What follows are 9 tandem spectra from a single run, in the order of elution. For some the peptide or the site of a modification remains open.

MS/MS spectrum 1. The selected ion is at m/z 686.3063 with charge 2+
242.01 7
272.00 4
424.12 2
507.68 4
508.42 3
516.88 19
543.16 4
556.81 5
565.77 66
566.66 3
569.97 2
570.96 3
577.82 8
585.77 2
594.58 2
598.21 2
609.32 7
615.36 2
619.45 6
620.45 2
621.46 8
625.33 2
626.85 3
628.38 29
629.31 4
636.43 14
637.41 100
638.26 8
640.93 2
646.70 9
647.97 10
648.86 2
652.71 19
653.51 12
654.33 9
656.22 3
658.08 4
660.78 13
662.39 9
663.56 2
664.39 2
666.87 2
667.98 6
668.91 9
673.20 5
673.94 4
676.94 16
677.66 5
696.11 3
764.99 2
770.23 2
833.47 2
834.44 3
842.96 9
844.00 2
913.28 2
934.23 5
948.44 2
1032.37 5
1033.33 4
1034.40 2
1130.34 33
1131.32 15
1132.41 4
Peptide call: IQPVTHSGQHS[+79.9663]T, good
Modifications: phosphorylation on S11
Share of listed intensity explained: 48%
Protein: D(1A) dopamine receptor (Drd1, Q61616)
Precursor neutral mass: 1370.598 Da
Fragment annotation:
242.01 → b2
424.12 → y3
516.88 → y10-H3PO4^2 or y9^2
565.77 → y10^2
577.82 → b11-H3PO4^2
598.21 → y6-H3PO4
637.41 → parent-H3PO4^2
696.11 → y6
934.23 → y8
948.44 → b9
1032.37 → y10-H3PO4
1130.34 → y10
1131.32 → y10 iso1

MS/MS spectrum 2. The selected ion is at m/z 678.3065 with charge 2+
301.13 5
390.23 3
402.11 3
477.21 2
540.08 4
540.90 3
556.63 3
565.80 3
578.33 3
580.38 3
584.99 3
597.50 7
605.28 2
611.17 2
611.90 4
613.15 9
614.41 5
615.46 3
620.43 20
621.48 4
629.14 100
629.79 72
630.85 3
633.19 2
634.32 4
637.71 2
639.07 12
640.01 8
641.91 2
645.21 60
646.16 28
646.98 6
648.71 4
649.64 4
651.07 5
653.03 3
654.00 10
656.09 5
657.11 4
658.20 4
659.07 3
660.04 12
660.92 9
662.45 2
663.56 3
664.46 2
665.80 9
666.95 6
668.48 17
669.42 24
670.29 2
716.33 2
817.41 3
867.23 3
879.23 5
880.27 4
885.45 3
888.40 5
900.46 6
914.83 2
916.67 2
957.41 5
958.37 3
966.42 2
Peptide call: M[+15.9949]ELSPSRAS[+79.9663]PGK, good
Modifications: oxidation on M1 and phosphorylation on S9
Share of listed intensity explained: 27%
Protein: Palmdelphin (Palmd, Q9JHU2)
Precursor neutral mass: 1354.598 Da
Fragment annotation:
301.13 → y3
477.21 → b4
629.14 → parent-H3PO4^2
669.42 → parent-H2O^2
817.41 → b7
879.23 → y8
888.40 → b8
957.41 → b9-H3PO4
958.37 → b9-H3PO4 iso1
966.42 → y9

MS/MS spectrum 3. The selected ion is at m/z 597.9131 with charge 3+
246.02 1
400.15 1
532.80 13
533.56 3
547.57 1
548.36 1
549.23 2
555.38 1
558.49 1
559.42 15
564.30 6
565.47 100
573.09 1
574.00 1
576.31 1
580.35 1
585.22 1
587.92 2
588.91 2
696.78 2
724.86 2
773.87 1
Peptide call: GWRPS[+79.9663]SREDS[+79.9663]VEAR, tentative / GWRPSS[+79.9663]REDS[+79.9663]VEAR, speculative / GWRPS[+79.9663]S[+79.9663]REDSVEAR, speculative
Protein: Chromogranin-A (Chga, P26339)
Precursor neutral mass: 1790.717 Da
Fragment annotation under the best match:
565.47 → parent-H3PO4^3
696.78 → y11^2

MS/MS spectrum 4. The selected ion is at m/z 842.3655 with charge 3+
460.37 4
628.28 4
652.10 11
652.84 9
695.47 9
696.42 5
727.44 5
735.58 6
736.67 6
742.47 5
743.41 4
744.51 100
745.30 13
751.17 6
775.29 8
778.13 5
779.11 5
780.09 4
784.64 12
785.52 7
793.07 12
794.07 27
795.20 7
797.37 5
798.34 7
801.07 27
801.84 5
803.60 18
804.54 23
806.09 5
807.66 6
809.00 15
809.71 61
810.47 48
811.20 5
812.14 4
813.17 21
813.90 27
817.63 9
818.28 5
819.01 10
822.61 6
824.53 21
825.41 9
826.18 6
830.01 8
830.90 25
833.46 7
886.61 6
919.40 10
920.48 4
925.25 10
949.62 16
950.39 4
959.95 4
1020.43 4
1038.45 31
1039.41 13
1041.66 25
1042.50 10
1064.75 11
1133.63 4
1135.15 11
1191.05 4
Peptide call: DQEAPSPEALPSPGQES[+79.9663]PDGPSPR, tentative / DQEAPSPEALPS[+79.9663]PGQESPDGPSPR, speculative / DQEAPSPEALPSPGQESPDGPS[+79.9663]PR, speculative
Protein: Striated muscle-specific serine/threonine-protein kinase (Speg, Q62407)
Precursor neutral mass: 2524.075 Da
Fragment annotation under the best match:
744.51 → y14^2
801.07 → y15^2
809.71 → parent-H3PO4^3
817.63 → b16^2
925.25 → b9
949.62 → y18^2 or b18^2
1020.43 → b10-H2O
1038.45 → b10
1039.41 → b10 iso1
1041.66 → y20^2

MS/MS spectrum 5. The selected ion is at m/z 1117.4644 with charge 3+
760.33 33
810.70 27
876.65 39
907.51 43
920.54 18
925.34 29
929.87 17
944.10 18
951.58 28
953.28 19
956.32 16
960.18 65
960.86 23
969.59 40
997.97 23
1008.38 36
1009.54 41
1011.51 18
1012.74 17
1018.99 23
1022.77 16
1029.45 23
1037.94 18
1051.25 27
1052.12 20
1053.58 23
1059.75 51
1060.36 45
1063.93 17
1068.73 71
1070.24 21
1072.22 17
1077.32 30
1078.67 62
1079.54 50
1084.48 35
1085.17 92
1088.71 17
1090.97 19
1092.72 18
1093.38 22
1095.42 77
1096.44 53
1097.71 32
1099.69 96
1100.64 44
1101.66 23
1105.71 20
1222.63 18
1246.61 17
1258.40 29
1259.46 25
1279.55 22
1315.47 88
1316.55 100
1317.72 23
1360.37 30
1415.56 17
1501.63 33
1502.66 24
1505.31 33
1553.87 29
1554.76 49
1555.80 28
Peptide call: ESESS[+79.9663]DHPPMVSEEDISVGYSTFQDC[+57.0215]LPK, speculative / ESES[+79.9663]SDHPPMVSEEDISVGYSTFQDC[+57.0215]LPK, speculative / ES[+79.9663]ESSDHPPMVSEEDISVGYSTFQDC[+57.0215]LPK, speculative / ESESSDHPPMVS[+79.9663]EEDISVGYSTFQDC[+57.0215]LPK, speculative
Protein: Ankyrin-2 (Ank2, Q8C8R3)
Precursor neutral mass: 3349.371 Da
Fragment annotation under the best match:
760.33 → y6
907.51 → y7
925.34 → b16^2
929.87 → y16^2
969.59 → b18-H3PO4^2
997.97 → b19-H3PO4^2
1008.38 → y8
1037.94 → y18^2 or b19-H2O^2
1085.17 → parent-H3PO4^3
1095.42 → y9
1096.44 → y9 iso1
1222.63 → b22^2
1258.40 → b11-H2O or y10
1315.47 → y11
1501.63 → y13
1502.66 → y13 iso1
1505.31 → b27-H3PO4^2
1553.87 → b28-H3PO4^2 or b27^2

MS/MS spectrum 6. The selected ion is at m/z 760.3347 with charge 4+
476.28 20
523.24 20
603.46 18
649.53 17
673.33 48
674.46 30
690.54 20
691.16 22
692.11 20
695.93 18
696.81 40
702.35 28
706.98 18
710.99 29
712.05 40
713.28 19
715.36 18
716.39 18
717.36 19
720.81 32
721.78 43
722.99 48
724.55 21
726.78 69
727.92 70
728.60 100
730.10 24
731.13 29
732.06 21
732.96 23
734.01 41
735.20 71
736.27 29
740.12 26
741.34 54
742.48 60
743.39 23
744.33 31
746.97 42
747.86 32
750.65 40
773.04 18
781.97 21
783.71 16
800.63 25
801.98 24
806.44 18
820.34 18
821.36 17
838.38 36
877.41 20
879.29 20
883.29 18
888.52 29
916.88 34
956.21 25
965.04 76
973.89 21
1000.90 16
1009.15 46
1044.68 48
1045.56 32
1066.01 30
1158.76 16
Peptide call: KSEPSS[+79.9663]PDHGSSAIEQDLAALDAEM[+15.9949]TQK, tentative / KSEPS[+79.9663]SPDHGSSAIEQDLAALDAEM[+15.9949]TQK, speculative / KS[+79.9663]EPSSPDHGSSAIEQDLAALDAEM[+15.9949]TQK, speculative
Precursor neutral mass: 3037.310 Da
Fragment annotation under the best match:
476.28 → y8^2
523.24 → y4
649.53 → b18^3
696.81 → b20^3
731.13 → b14^2
820.34 → y7-H2O
838.38 → y7
916.88 → b17^2
973.89 → b18^2
1009.15 → b19^2
1044.68 → b20^2
1066.01 → y20^2
1158.76 → b22^2

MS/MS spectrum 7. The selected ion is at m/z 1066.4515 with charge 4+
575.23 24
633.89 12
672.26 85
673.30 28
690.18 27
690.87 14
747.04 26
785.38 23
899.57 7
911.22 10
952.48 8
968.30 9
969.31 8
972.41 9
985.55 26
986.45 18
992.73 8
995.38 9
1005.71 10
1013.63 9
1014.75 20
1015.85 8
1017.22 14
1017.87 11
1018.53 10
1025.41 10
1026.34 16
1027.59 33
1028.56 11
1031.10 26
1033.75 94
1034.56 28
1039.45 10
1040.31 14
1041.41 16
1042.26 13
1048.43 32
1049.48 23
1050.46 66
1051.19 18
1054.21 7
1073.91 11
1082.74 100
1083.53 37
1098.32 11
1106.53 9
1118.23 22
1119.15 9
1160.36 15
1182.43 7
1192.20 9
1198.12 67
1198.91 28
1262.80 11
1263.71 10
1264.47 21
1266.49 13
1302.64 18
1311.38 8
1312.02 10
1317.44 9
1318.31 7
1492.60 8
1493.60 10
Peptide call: DC[+57.0215]FPYNNY[+79.9663]PDSDDDTEAPPPYSPIGDDVQLLPTPSDR, tentative / DC[+57.0215]FPYNNYPDS[+79.9663]DDDTEAPPPYSPIGDDVQLLPTPSDR, speculative / DC[+57.0215]FPY[+79.9663]NNYPDSDDDTEAPPPYSPIGDDVQLLPTPSDR, speculative / DC[+57.0215]FPYNNYPDSDDDT[+79.9663]EAPPPYSPIGDDVQLLPTPSDR, speculative
Protein: Rho GTPase-activating protein 5 (Arhgap5, P97393)
Precursor neutral mass: 4261.777 Da
Fragment annotation under the best match:
575.23 → y5
672.26 → y6
673.30 → y6 iso1
785.38 → y7
911.22 → b7
985.55 → y18^2
1026.34 → y9
1033.75 → y19^2
1050.46 → b17^2
1082.74 → y20^2
1118.23 → y21^2
1182.43 → y22^2
1312.02 → b22-H2O^2

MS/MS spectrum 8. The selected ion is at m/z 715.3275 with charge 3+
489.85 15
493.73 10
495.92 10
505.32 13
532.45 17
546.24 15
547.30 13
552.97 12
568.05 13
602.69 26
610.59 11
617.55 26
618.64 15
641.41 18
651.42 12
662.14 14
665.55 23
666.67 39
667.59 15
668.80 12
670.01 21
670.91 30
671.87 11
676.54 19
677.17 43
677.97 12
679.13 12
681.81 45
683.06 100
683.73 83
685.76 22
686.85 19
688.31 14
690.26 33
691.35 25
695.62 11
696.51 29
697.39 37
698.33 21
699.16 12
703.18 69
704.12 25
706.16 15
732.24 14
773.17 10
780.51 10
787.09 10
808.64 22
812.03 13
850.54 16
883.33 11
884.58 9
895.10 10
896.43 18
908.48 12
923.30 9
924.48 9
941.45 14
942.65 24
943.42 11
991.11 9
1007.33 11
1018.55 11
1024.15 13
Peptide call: ELALSS[+79.9663]PEDLTQDFEELK, tentative / ELALS[+79.9663]SPEDLTQDFEELK, speculative
Protein: Microtubule-associated protein 1A (Map1a, Q9QYR6)
Precursor neutral mass: 2142.961 Da
Fragment annotation under the best match:
665.55 → y5
683.73 → y11^2
780.51 → y6
908.48 → y7

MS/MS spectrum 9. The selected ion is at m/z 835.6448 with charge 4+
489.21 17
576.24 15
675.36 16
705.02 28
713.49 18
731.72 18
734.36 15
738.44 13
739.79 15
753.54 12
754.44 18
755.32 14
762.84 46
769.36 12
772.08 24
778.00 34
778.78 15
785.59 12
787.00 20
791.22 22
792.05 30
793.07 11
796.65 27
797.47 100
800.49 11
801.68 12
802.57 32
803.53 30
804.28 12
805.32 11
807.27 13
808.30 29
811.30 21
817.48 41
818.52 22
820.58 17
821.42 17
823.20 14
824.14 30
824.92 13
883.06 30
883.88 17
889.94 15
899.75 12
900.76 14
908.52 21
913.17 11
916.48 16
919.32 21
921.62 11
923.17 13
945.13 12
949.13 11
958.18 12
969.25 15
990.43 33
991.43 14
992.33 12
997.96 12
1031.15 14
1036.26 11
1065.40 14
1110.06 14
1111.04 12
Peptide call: HLS[+79.9663]NVSSTGSIDM[+15.9949]VDSPQLATLADEVSASLAK, speculative / HLSNVSSTGSIDM[+15.9949]VDS[+79.9663]PQLATLADEVSASLAK, speculative / HLSNVS[+79.9663]STGSIDM[+15.9949]VDSPQLATLADEVSASLAK, speculative / HLSNVSS[+79.9663]TGSIDM[+15.9949]VDSPQLATLADEVSASLAK, speculative
Precursor neutral mass: 3338.550 Da
Fragment annotation under the best match:
489.21 → y5
576.24 → y6
675.36 → y7
762.84 → b14^2
808.30 → b8-H3PO4
908.52 → y18^2
919.32 → y9
958.18 → y19^2
990.43 → y10
991.43 → y10 iso1
1065.40 → b11-H3PO4

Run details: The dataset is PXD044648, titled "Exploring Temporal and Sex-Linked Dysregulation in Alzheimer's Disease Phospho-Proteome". Sample origin: Mus musculus. Digestion enzyme: trypsin. Which instrument and fragmentation? LTQ Orbitrap Elite and CID. Fragment masses are of low resolution, good to about 0.5 m/z.